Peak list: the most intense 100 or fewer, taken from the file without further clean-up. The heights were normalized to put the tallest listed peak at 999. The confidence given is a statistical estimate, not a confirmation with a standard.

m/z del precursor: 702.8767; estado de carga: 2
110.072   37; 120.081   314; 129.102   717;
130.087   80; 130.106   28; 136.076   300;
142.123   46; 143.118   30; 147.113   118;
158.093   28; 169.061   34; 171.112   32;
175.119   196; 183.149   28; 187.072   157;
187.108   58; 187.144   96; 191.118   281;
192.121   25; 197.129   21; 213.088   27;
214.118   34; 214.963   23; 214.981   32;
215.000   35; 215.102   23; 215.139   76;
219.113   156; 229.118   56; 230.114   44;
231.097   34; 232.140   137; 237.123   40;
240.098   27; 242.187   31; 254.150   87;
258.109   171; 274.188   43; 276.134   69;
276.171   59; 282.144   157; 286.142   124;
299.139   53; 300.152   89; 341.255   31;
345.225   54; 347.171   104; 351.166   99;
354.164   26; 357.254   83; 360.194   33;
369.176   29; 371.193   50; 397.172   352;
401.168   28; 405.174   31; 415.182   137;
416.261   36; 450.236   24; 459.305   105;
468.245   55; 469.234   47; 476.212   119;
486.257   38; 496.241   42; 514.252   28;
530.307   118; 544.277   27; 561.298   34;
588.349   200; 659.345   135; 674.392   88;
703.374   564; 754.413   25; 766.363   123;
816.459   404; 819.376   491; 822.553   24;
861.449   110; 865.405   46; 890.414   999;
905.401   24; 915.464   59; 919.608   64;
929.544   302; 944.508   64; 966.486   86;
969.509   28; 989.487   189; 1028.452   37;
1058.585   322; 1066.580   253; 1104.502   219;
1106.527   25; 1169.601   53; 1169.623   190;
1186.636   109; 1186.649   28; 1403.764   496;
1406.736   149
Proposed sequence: AFQELIDEGKVR, 99%
Modified residues: none; Molecular formula: C62H101N17O20; Calculated monoisotopic mass: 1403.7409 Da; Precursor error: -1.4 ppm; Bond coverage: 8 of 11; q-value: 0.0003; Protein: NADP-dependent oxidoreductase domain-containing protein (LOC100830287, I1GQB3); Position in protein: 212-223; Organism: Brachypodium distachyon; Measured neutral mass: 1403.739 Da
Interpreted peaks:
120.08 imm. F
158.09 y1-NH3
175.12 y1
191.12 a2
192.12 a2 isotope
219.11 b2
274.19 y2
347.17 b3
371.19 int. QEL
405.17 int. FQE
415.18 int. IDEG
459.31 y4
476.21 b4
588.35 y5
816.46 y7
929.54 y8
1058.59 y9
1169.62 y10-NH3
1186.65 y10

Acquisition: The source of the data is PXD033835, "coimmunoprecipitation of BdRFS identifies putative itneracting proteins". This sample is of Brachypodium distachyon origin. Conditions of this sample: material: leaf; health: healthy; extract: co-immunoprecipitation eluate, in-gel trypsin digest. The proteins underwent trypsin digestion. Acquired on Q Exactive HF. Fragment m/z values are singly charged equivalents where a charge could be assigned, and as recorded otherwise.